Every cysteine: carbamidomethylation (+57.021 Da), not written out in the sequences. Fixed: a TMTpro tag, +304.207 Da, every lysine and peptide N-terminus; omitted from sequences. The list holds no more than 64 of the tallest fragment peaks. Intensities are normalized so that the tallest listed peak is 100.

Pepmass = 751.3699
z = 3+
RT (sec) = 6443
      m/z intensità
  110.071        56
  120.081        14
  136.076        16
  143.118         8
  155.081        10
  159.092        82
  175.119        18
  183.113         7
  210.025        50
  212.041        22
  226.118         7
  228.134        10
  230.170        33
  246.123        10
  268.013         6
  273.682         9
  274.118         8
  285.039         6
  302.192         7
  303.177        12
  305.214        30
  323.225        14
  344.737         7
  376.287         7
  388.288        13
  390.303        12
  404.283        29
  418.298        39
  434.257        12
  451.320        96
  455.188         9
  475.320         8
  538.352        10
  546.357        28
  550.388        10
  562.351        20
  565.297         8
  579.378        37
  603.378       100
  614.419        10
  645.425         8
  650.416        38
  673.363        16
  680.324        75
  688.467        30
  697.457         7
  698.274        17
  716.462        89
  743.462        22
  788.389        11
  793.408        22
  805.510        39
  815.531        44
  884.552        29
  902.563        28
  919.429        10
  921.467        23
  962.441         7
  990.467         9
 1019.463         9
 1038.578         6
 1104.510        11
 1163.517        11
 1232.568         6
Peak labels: 680.324 b3; 305.214 tag ion; 921.467 b5; 793.408 b4; 175.119 y1; 673.363 y5; 434.257 b1; 303.177 y2; 1104.510 y9; 788.389 y6; 919.429 y7; 990.467 y8; 565.297 b2; 1232.568 y10
Assignment: EMDLQVQNAMDQLEQR (confidence 99%)
Modifications: only the fixed ones
Theoretical neutral mass: 2251.0898 Da
Precursor mass error: -0.8 ppm
Backbone bonds with an ion: 13 of 15
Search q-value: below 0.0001
Source protein: Inhibitor of growth protein 3 (ING3, Q9NXR8)

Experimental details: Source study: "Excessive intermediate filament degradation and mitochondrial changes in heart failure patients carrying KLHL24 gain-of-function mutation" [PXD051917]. Sample: Homo sapiens. Proteins were proteolysed with trypsin. Data were collected with HCD fragmentation on Orbitrap Exploris 480.